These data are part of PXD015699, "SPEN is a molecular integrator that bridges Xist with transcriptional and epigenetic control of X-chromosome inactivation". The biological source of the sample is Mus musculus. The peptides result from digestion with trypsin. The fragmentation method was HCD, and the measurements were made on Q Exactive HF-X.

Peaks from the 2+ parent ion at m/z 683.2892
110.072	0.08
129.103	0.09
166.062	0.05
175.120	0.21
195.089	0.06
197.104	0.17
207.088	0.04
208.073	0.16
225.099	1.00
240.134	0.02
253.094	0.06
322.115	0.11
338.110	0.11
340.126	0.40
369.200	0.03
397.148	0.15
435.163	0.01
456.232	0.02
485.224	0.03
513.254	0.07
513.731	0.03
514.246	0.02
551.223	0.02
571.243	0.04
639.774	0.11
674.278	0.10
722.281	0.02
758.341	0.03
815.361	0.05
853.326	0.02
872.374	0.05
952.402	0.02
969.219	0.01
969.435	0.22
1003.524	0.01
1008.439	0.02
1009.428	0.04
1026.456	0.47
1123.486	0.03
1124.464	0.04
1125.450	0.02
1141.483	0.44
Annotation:
* 225.099 = b(2)
* 1026.456 = y(11)
* 1141.483 = y(12)
* 340.126 = b(3)
* 969.435 = y(10)
* 175.120 = y(1)
* 197.104 = a(2)
* 397.148 = b(4)
* 322.115 = b(3)-H2O
* 639.774 = y(13)++
* 110.072 = imm. H
* 513.254 = y(5)
* 253.094 = internal HD
* 195.089 = internal GH
* 872.374 = y(9)
* 815.361 = y(8)
* 571.243 = y(12)++
* 1124.464 = y(12)-NH3
* 1009.428 = y(11)-NH3
* 207.088 = b(2)-H2O
* 758.341 = y(7)
* 485.224 = y(10)++
* 513.731 = y(11)++
* 369.200 = y(3)
* 853.326 = b(9)
* 456.232 = y(4)
* 1008.439 = y(11)-H2O
* 722.281 = b(8)
* 952.402 = y(10)-NH3
* 551.223 = b(6)
Top hit: SHDGPGGNMGSGHR (high, 99%)
PTMs: none | Molecular formula: C52H80N22O20S | Precursor mass error: -0.1 ppm | Taxon: Mus musculus | Order not fixed by the main ion series: G12-H13